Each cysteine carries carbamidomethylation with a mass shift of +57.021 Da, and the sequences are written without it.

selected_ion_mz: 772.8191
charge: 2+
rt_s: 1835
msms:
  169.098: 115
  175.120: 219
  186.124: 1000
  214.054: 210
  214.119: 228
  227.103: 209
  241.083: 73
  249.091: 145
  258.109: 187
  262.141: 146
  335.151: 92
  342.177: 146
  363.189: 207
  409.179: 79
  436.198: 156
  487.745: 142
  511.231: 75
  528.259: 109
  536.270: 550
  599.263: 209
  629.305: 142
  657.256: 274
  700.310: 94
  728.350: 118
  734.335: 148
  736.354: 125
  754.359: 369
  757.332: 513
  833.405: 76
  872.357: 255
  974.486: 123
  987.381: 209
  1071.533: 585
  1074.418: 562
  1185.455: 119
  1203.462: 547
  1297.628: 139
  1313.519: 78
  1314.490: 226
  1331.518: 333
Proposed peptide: NVQESDDGTYTCR
Probability: 99%
Alternatives: n/a
Modifications: only the fixed ones
Chemical formula: C60H93N19O27S
Theoretical neutral mass: 1543.6209 Da
Precursor error: +1.8 ppm
Intensity explained: 58%
Cleavages seen: 11 of 12
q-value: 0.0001
Stretches of unproven order: N1-V2
Fragment assignments:
| m/z | ion |
|---|---|
| 175.12 | y1 |
| 186.12 | a2 |
| 214.12 | b2 |
| 258.11 | internal-QE |
| 335.15 | y2 |
| 342.18 | b3 |
| 436.20 | y3 |
| 599.26 | y4 |
| 657.26 | y11-H2O 2+ |
| 700.31 | y5 |
| 757.33 | y6 |
| 872.36 | y7 |
| 987.38 | y8 |
| 1074.42 | y9 |
| 1185.46 | y10-H2O |
| 1203.46 | y10 |
| 1313.52 | y11-H2O |
| 1314.49 | y11-NH3 |
| 1331.52 | y11 |

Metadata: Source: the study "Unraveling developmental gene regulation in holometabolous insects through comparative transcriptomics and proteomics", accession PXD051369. Sample from Bombyx mori. Conditions of this sample: material: whole animal; time: pupa, day 3 post-pupation; stage: pupa. The proteins were cleaved with trypsin. MS/MS on Orbitrap Exploris 480, fragmentation by HCD.